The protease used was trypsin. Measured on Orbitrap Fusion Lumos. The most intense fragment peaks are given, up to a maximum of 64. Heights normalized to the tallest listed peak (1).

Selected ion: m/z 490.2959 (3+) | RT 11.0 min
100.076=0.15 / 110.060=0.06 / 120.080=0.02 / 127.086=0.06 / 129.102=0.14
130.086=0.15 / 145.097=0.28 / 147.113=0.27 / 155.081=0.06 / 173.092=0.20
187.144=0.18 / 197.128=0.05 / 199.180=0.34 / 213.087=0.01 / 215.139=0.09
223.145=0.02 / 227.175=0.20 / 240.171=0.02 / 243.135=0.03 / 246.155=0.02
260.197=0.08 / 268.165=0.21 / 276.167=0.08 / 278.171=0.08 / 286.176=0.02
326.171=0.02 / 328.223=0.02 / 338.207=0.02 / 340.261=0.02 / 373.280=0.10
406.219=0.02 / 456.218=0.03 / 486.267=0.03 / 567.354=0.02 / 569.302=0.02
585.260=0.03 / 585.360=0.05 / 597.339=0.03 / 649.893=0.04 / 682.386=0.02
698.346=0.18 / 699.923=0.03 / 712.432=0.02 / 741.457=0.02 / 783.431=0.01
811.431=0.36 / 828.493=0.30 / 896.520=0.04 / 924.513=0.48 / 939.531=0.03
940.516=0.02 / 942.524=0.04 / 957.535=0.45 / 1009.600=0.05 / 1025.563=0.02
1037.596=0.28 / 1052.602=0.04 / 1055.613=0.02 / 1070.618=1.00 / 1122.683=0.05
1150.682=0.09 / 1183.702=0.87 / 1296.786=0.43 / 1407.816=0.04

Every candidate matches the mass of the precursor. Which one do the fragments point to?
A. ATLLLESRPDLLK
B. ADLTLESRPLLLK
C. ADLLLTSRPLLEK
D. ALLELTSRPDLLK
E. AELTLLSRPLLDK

A fits best.

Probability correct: 99%
Fragment matches: y1 at 147.113, y2 at 260.197, y3 at 373.280, y3²⁺ at 187.144, y5 at 585.360, y6 at 741.457, y7 at 828.493, y8 at 957.535, y9 at 1070.618, y10 at 1183.702, y11 at 1296.786, b2 at 173.092, b3 at 286.176, y1-H2O at 129.102, y1-NH3 at 130.086, y5-H2O at 567.354, y8-H2O at 939.531, y8-NH3 at 940.516, y9-H2O at 1052.602, b2-H2O at 155.081, b3-H2O at 268.165, a2 at 145.097, internal TL-H2O at 197.128, internal LL-CO at 199.180, internal PD at 213.087, internal TL at 215.139, internal LL at 227.175, internal LE at 243.135, internal PDL at 326.171, internal TLL at 328.223, internal LLL at 340.261, internal SRPD at 456.218, internal LESR at 486.267